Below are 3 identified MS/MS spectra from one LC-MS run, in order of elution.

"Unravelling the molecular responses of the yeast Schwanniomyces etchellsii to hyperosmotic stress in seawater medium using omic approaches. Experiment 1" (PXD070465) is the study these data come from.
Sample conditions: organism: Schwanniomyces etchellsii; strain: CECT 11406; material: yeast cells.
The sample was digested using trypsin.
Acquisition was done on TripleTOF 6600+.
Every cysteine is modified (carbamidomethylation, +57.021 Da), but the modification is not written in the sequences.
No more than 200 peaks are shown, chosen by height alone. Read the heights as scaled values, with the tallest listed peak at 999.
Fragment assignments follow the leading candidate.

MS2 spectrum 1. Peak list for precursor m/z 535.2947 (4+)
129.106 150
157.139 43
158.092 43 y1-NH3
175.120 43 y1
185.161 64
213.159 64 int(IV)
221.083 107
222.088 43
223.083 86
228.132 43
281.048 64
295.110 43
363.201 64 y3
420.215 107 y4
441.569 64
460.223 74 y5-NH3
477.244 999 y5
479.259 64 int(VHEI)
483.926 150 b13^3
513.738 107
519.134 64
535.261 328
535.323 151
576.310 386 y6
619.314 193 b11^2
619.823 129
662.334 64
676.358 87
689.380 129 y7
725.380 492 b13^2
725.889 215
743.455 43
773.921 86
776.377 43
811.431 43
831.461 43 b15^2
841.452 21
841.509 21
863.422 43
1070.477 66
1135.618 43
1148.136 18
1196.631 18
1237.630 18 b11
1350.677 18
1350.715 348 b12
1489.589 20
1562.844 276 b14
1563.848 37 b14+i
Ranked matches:
1. DAKVDKSQVHEIVLVGGSTR [fairly confident, 90%]

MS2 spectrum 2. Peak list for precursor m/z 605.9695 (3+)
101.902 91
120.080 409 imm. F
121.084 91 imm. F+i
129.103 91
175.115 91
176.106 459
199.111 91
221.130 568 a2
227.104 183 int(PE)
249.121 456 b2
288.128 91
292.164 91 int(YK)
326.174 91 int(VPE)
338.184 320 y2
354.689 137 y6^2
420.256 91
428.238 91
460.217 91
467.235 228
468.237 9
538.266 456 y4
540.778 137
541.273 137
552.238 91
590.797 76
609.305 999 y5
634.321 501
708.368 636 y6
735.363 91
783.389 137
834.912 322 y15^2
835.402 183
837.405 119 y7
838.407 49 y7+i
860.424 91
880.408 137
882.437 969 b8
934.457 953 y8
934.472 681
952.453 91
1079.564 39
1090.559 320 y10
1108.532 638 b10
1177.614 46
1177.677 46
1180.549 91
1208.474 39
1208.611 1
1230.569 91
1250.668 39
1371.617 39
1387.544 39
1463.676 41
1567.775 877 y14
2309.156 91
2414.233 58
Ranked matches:
1. FTGEYKGVPEVAAEYR [confident, 99%]

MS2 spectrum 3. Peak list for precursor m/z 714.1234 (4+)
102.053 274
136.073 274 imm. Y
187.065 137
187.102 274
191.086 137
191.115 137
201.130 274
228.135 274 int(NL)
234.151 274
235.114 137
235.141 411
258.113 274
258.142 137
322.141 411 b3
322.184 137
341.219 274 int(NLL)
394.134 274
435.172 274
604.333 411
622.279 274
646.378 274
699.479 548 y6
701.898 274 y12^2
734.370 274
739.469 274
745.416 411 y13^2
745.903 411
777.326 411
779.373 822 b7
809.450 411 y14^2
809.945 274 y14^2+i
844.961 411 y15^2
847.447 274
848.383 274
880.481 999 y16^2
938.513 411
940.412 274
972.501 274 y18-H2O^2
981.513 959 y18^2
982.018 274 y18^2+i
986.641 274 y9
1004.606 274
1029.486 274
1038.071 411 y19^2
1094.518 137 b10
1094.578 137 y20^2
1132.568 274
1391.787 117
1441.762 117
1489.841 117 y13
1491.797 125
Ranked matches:
1. GTYVMNLLSDAAQSETWSSIKPLITK [fairly confident, 90%]